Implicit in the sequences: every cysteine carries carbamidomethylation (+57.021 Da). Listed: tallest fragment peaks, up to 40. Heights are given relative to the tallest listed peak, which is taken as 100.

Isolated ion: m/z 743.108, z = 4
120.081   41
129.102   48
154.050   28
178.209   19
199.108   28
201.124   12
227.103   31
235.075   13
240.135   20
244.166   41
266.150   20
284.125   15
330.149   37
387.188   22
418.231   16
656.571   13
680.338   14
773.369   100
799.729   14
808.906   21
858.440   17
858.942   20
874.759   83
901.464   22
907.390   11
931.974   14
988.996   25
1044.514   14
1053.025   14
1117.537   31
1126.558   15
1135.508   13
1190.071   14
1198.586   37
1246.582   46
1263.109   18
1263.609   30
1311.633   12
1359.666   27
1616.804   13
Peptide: ISM(ox)PEGSFQNFVEKIESEKPEESSPK, probability 99%
Modifications: oxidation on M3; Formula: C129H201N31O47S; Intensity explained: 87%; Backbone bonds with an ion: 17 of 25; Observed mass: 2968.403 Da; Order taken from the database: I1-S2, G6-S7, E13-K14, S17-E18, P20-E22, P25-K26
Assignments:
* 120.081 = imm(F)
* 129.102 = y1-H2O
* 199.108 = internal PE-CO
* 201.124 = b2
* 227.103 = internal PE
* 235.075 = internal SM(ox)
* 244.166 = y2
* 284.125 = internal PEG
* 330.149 = b3-H2O
* 387.188 = y7^2+
* 418.231 = y4
* 680.338 = y12^2+
* 773.369 = y7
* 808.906 = y14^2+
* 858.440 = y15^2+
* 858.942 = y15^2+ iso1
* 874.759 = y23^3+
* 901.464 = y8
* 931.974 = y16^2+
* 988.996 = y17^2+
* 1044.514 = y18-NH3^2+
* 1053.025 = y18^2+
* 1117.537 = y10
* 1126.558 = y19^2+
* 1190.071 = y21-NH3^2+
* 1198.586 = y21^2+
* 1246.582 = y11
* 1263.109 = y22^2+
* 1263.609 = y22^2+ iso1
* 1311.633 = y23^2+
* 1359.666 = y12
* 1616.804 = y14

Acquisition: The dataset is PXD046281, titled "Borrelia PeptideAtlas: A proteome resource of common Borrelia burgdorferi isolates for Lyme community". Organism of origin: Borreliella burgdorferi. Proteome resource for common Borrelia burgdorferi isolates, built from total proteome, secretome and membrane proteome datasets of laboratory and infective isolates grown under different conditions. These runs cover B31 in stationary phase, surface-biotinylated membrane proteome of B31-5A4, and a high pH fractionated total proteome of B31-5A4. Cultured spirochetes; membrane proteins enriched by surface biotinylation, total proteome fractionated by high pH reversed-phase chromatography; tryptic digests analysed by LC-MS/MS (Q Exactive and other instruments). Sample conditions: run type: fraction series; strain: B31-5A4; extract: total proteome, high pH reversed-phase fractionation; fraction: fraction 1.